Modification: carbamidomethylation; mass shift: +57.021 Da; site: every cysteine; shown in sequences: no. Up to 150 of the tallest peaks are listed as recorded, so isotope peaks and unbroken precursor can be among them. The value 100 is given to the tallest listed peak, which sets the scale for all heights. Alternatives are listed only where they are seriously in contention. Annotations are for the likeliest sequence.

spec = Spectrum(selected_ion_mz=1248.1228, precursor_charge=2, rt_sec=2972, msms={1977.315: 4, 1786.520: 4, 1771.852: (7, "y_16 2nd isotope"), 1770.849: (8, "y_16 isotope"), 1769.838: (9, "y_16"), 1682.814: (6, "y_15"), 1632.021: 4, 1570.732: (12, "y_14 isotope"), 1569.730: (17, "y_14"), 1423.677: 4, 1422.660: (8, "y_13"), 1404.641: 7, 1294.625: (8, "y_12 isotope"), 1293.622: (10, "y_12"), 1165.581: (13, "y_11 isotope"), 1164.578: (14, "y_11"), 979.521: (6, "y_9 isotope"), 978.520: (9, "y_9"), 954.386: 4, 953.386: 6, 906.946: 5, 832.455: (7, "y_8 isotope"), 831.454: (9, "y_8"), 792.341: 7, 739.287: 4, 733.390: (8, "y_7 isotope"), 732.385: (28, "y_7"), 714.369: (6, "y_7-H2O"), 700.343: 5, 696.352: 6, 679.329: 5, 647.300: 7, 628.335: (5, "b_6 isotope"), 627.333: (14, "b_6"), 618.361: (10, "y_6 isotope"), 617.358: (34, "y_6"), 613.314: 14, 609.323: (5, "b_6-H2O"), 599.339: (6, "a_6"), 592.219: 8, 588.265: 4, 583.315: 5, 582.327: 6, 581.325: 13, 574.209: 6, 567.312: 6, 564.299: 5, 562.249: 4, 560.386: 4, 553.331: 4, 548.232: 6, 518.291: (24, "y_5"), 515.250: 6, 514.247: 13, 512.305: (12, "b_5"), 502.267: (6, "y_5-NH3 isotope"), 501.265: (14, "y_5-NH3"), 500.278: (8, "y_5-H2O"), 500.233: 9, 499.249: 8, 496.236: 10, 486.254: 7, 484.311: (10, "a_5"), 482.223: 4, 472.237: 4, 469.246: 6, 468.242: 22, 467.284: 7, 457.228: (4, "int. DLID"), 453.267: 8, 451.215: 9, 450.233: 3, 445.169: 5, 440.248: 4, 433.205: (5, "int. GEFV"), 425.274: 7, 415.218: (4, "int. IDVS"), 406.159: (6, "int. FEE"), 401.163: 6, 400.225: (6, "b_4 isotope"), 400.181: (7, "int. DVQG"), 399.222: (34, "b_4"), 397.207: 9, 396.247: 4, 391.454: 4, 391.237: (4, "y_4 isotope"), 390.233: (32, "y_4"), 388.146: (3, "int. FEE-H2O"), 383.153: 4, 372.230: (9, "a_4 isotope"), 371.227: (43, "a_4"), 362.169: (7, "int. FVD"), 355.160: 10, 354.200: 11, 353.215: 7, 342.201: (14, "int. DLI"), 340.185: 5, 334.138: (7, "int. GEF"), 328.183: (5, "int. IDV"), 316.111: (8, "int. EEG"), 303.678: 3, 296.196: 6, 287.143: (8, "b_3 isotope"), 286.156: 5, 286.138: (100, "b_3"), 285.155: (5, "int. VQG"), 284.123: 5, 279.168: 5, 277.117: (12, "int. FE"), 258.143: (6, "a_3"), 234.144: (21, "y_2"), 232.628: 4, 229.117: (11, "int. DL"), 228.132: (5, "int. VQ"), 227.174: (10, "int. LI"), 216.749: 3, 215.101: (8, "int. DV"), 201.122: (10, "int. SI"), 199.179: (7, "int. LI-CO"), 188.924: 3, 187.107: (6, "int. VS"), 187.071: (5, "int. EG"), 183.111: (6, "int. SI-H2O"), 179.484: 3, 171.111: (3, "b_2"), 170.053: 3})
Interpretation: LGDLIDVSIFEEGEFVDVQGVSK [firm, 99%]
Intensity explained: 66%
Bond coverage: 18 of 22
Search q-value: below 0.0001
From protein: Large ribosomal subunit protein uL3 (rplC, A5FMY1)
Residues: 91-113
Protein's organism: Flavobacterium johnsoniae
Neutral mass: 2494.231 Da

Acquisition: Taxon: Flavobacterium johnsoniae UW101. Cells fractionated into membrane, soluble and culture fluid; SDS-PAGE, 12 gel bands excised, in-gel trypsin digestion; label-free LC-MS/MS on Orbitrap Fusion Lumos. Sample conditions: strain: UW101; material: soluble fraction; extract: SDS-PAGE gel bands, trypsin digest. Proteins were proteolysed with trypsin. The peptides were measured on Orbitrap Fusion Lumos.